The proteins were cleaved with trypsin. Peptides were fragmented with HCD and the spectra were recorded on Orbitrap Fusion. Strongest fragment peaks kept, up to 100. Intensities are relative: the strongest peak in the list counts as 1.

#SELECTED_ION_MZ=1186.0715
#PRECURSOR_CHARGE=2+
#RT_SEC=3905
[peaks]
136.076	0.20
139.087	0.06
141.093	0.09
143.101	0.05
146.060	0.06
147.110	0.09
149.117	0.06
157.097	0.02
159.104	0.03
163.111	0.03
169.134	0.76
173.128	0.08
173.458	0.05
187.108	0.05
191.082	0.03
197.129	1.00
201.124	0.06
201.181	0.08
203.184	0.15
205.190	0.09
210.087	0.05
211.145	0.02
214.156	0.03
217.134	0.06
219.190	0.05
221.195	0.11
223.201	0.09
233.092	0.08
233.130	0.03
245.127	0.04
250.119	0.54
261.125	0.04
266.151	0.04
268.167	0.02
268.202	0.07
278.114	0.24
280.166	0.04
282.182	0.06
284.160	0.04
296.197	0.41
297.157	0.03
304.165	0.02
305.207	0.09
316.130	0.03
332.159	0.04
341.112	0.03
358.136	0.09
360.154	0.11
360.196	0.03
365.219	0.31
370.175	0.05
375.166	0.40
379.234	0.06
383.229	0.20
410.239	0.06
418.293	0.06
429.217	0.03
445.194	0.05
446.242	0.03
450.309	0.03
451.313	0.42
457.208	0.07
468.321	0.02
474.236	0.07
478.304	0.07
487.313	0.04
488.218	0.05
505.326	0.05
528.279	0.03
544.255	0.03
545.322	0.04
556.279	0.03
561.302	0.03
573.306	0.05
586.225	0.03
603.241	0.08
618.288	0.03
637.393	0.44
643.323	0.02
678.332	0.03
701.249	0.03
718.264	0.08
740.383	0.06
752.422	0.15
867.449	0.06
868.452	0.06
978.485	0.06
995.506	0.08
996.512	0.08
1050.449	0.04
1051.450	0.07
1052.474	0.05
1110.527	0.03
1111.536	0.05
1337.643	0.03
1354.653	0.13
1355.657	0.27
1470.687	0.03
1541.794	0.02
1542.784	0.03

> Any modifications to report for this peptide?
Yes - an iTRAQ 8-plex tag on K17.

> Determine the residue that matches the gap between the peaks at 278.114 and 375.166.
The gap comes to 97.052. The residue that fits is proline (P), residue mass 97.053.

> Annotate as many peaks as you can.
451.31: y1, 637.39: y2, 752.42: y3, 867.45: y4, 995.51: y5, 1110.53: y6, 1354.65: y8, 278.11: b2, 375.17: b3, 474.24: b4, 573.31: b5, 978.49: y5-NH3, 1337.64: y8-NH3, 358.14: b3-NH3, 457.21: b4-NH3, 556.28: b5-NH3, 250.12: a2, 446.24: a4, 296.20: internal-PVV, 360.15: internal-DPF, 383.23: internal-PVVS, 445.19: internal-SIED, 603.24: internal-PFDQD, 718.26: internal-PFDQDD, 136.08: imm Y, 868.45: y4 13C, 996.51: y5 13C

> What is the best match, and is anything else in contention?
NYPVVSIEDPFDQDDWK[iTRAQ8plex]
Conf.: very high, 99%

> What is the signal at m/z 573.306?
m/z 573.306, ion b5, the first 5 residues (NYPVV), charge 1+.